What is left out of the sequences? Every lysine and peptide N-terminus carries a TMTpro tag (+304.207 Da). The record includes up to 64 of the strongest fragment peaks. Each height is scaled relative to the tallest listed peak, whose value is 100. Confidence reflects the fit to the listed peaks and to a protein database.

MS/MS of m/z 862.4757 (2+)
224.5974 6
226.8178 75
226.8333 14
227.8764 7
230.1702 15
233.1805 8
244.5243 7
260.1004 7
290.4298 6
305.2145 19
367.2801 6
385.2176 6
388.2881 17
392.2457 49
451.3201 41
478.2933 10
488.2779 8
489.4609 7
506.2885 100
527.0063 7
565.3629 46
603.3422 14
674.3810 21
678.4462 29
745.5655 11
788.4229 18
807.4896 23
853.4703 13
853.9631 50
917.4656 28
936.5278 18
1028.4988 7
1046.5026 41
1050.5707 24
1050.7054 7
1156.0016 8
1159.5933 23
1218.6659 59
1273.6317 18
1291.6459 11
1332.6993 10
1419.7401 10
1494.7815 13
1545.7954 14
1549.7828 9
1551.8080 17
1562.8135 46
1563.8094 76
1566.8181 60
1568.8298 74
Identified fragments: y1 (451.3201) | y2 (565.3629) | y3 (678.4462) | y4 (807.4896) | y5 (936.5278) | y6 (1050.5707) | y8 (1218.6659) | y9 (1332.6993) | b1 (392.2457) | b2 (506.2885) | b3 (603.3422) | b4 (674.3810) | b5 (788.4229) | b6 (917.4656) | b7 (1046.5026) | b8 (1159.5933) | b9 (1273.6317) | b2-H2O (488.2779) | b7-H2O (1028.4988) | a2 (478.2933) | p-H2O^2 (853.4703) | p-NH3^2 (853.9631) | intact tag (305.2145)
Hits:
  SNPANEELNK, probability 0.99
Precursor error: -1.7 ppm
Cleavages seen: 9 of 9
Protein: Cytochrome c domain-containing protein (Bd1159, Q6MNS8)
Taxon: Bdellovibrio bacteriovorus

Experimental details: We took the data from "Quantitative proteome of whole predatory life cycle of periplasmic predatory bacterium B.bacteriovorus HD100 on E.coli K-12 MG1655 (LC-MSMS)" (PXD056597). The sample derives from Bdellovibrio bacteriovorus HD100. Sample details: strain: HD100 and K-12 MG1655; material: cell pellet; genotype: wild type; medium: Ca/HEPES buffer. Peptides were generated by digestion with trypsin. The instrument in this experiment was Orbitrap Fusion Lumos.